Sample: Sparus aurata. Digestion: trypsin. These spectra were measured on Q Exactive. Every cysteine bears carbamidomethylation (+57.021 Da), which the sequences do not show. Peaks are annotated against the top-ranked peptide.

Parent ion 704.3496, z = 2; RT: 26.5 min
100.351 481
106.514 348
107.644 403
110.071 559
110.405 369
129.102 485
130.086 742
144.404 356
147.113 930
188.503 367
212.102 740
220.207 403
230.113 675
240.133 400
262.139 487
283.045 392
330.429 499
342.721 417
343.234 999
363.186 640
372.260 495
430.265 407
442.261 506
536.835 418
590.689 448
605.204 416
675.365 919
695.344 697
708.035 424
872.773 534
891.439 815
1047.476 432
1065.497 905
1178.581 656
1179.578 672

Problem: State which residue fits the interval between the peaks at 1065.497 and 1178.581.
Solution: Peak-to-peak difference 113.084; matches leucine or isoleucine (L/I), residue mass 113.084.

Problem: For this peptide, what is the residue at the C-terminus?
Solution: It is lysine (K).

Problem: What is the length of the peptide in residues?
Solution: Residue count: 14.

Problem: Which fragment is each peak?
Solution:
147.113	y1 +K
343.234	y3 +PV
430.265	y4 +S
675.365	y7 +SAS
891.439	y9 +TN(+0.98)
1065.497	y11 +SS
1178.581	y12 +L
230.113	b2 +QT
129.102	y1-H2O
130.086	y1-NH3
212.102	b2-H2O
695.344	precursor-H2O^2
1179.578	y12 iso1

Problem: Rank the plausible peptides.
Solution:
1. QTLSSTN(+0.98)SASSPVK (98%)

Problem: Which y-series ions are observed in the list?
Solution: y1, y3, y4, y7, y9, y11 and y12.

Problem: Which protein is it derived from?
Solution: La ribonucleoprotein 1B (larp1b, A0A671XEP1), residues 492 to 505.

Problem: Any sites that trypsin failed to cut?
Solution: None were missed.

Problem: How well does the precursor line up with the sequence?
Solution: From the calculated m/z, 704.3517, an error of -3.0 ppm follows.